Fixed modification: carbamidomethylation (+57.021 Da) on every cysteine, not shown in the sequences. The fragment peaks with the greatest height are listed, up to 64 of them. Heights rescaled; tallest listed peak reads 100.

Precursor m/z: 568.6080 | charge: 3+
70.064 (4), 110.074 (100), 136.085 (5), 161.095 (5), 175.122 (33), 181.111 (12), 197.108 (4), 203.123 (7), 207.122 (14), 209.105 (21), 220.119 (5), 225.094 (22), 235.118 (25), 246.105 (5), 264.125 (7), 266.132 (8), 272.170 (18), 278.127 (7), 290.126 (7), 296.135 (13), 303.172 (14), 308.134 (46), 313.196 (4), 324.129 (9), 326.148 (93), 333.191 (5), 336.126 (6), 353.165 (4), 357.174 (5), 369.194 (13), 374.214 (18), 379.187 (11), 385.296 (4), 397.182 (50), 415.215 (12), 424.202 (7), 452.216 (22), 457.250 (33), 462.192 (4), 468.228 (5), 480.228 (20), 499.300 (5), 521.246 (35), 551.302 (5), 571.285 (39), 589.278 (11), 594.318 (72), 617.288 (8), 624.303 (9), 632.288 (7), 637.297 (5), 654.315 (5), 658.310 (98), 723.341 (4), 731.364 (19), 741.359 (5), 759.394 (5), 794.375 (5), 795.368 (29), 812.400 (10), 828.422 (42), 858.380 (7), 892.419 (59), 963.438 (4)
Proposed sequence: TSHAGLSSAPHHM[Oxidation]AQR
Confidence: near certain
Modifications: oxidation on M13
Elemental formula: C69H110N26O23S
Calculated monoisotopic mass: 1702.7958 Da
Share of listed intensity explained: 67%
Source protein: Ankyrin repeat domain-containing protein 55 (ANKRD55, Q3KP44)
Taxon: Homo sapiens
Observed mass: 1702.802 Da
Explained peaks:
70.064 4 immonium P
110.074 100 immonium H
136.085 5 unknown
161.095 5 a2
175.122 33 y1
181.111 12 unknown
197.108 4 unknown
203.123 7 unknown
207.122 14 int(PH-CO)
209.105 21 int(HA)
220.119 5 unknown
225.094 22 unknown
235.118 25 int(PH)
246.105 5 unknown
264.125 7 unknown
266.132 8 unknown
272.170 18 unknown
278.127 7 int(SHA-H2O)
290.126 7 unknown
296.135 13 int(SHA)
303.172 14 y2
308.134 46 b3-H2O
313.196 4 unknown
324.129 9 unknown
326.148 93 b3
333.191 5 unknown
336.126 6 unknown
353.165 4 unknown
357.174 5 unknown
369.194 13 unknown
374.214 18 y3
379.187 11 unknown
385.296 4 unknown
397.182 50 b4
415.215 12 unknown
424.202 7 unknown
452.216 22 unknown
457.250 33 y4-CH4SO
462.192 4 unknown
468.228 5 unknown
480.228 20 unknown
499.300 5 unknown
521.246 35 y4
551.302 5 unknown
571.285 39 unknown
589.278 11 unknown
594.318 72 unknown
617.288 8 y11-NH3++
624.303 9 unknown
632.288 7 unknown
637.297 5 unknown
654.315 5 b7
658.310 98 y5
723.341 4 b8-H2O
731.364 19 y6-CH4SO
741.359 5 b8
759.394 5 unknown
794.375 5 b9-H2O
795.368 29 y6
812.400 10 b9
828.422 42 y7-CH4SO
858.380 7 unknown
892.419 59 y7
963.438 4 unknown

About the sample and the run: Sample: Homo sapiens. Experimental condition: strain: HEK293; material: cells; genotype: overexpression of FLAG-ANKRD55 isoform 001; extract: total protein extract, FLAG immunoprecipitate; method: nanoLC-MS/MS, LTQ Orbitrap XL, DDA CID. Digestion of the proteins employed trypsin. These are CID spectra.